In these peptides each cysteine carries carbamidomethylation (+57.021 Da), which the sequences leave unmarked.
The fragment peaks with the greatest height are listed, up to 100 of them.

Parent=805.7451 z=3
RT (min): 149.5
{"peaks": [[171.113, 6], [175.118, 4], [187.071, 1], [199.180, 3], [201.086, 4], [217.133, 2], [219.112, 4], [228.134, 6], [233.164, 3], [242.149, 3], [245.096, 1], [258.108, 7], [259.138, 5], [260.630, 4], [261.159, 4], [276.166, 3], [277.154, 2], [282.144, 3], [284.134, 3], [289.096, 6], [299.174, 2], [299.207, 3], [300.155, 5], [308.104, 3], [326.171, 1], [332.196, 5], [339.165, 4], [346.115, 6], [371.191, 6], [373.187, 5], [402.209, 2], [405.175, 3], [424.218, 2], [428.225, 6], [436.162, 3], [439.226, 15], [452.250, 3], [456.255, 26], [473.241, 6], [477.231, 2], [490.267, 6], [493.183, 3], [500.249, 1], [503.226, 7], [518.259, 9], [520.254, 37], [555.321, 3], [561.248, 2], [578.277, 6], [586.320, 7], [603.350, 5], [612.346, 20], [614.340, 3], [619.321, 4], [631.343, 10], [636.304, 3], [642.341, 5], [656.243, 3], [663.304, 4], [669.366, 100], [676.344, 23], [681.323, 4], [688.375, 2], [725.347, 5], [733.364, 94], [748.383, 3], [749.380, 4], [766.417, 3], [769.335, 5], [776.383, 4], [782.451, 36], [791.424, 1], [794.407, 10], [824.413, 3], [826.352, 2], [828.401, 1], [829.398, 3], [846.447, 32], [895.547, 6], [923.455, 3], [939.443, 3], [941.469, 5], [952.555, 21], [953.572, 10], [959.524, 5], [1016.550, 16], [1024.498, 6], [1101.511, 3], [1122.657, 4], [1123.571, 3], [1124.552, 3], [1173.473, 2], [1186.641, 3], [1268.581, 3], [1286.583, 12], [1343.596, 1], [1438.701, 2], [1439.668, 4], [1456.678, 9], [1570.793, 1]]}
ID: LGEAFLYFCQGLGLIGGVPM[+15.9949]TR
Certainty: firm, 99%
Next best: none
Modifications: oxidation on M20
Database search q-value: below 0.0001
Protein match: NDRG1 (MEDL_17547, A0A8S3R4N5)
Location: 285-306
Protein's organism: Mytilus edulis
Neutral mass: 2414.213 Da
Order taken from the database: L1-G2, Q10-G11, P19-M20
Peak assignments: 175.118 y1+ | 276.166 y2+ | 520.254 y4+ | 260.630 y4++ | 619.321 y5+ | 676.344 y6+ | 733.364 y7+ | 846.447 y8+ | 959.524 y9+ | 1016.550 y10+ | 171.113 b2+ | 300.155 b3+ | 371.191 b4+ | 518.259 b5+ | 631.343 b6+ | 794.407 b7+ | 941.469 b8+ | 1101.511 b9+ | 1286.583 b11+ | 1456.678 b13+ | 259.138 y2-NH3+ | 456.255 y4-CH4SO+ | 503.226 y4-NH3+ | 555.321 y5-CH4SO+ | 612.346 y6-CH4SO+ | 669.366 y7-CH4SO+ | 782.451 y8-CH4SO+ | 952.555 y10-CH4SO+ | 1122.657 y12-CH4SO+ | 282.144 b3-H2O+ | 500.249 b5-H2O+ | 923.455 b8-H2O+ | 1268.581 b11-H2O+ | 1439.668 b13-NH3+ | 490.267 a5+ | 603.350 a6+ | 187.071 internal GE | 201.086 internal EA | 219.112 internal AF | 228.134 internal GLG | 233.164 internal FL-CO | 245.096 internal PM[+15.9949] | 258.108 internal GEA | 261.159 internal FL | 277.154 internal LY | 289.096 internal CQ | 308.104 internal FC | 332.196 internal AFL | 346.115 internal CQG | 405.175 internal GEAF | 436.162 internal FCQ | 493.183 internal FCQG

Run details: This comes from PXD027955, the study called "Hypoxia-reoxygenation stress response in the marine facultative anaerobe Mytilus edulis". The origin of the sample is Mytilus edulis. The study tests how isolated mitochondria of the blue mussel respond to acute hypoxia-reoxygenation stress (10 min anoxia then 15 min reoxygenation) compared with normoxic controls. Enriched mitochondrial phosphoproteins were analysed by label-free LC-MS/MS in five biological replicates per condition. Experimental condition: material: digestive gland mitochondria; extract: phosphoprotein enrichment; treatment: normoxic control. Peptides were generated by digestion with trypsin. Instrument for these spectra: Q Exactive.